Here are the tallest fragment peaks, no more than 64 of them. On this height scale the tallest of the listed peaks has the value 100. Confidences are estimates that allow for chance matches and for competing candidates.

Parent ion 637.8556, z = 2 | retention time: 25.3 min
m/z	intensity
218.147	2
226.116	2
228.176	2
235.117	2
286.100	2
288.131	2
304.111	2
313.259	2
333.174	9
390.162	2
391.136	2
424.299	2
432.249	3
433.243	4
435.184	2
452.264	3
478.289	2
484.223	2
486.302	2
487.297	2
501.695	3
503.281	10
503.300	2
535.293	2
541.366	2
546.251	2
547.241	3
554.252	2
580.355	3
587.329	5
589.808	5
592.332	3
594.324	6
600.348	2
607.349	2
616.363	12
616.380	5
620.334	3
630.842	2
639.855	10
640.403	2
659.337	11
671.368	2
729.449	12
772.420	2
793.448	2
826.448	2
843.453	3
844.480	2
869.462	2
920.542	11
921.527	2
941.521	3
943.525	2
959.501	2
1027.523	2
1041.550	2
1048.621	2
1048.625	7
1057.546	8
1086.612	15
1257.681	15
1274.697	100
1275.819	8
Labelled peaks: [(218.147, "y2"), (333.174, "y3"), (432.249, "y4"), (503.281, "y5"), (616.363, "y6"), (729.449, "y7"), (486.302, "y9^2+"), (1086.612, "y10"), (587.329, "y11^2+"), (304.111, "b3"), (546.251, "b5"), (659.337, "b6"), (772.420, "b7"), (843.453, "b8"), (1057.546, "b10"), (535.293, "y10-NH3^2+"), (286.100, "b3-H2O"), (1274.697, "precursor")]
Top hit: TSDNKILAVDAK
P(correct): 0.99
Modifications: none | Chemical formula: C54H95N15O20 | Share of listed intensity explained: 58% | Backbone bonds with an ion: 9 of 11 | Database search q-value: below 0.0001 | Protein match: Succinate--CoA ligase [ADP-forming] subunit beta (sucC, A5FHX8) | Residues: 213-224 | Stretches of unproven order: N4-K5, A11-K12

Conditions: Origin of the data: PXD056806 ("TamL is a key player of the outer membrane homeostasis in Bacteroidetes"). Origin (species): Flavobacterium johnsoniae. Experimental condition: medium: CYE medium. Digestion enzyme: trypsin. The instrument in this experiment was timsTOF Pro.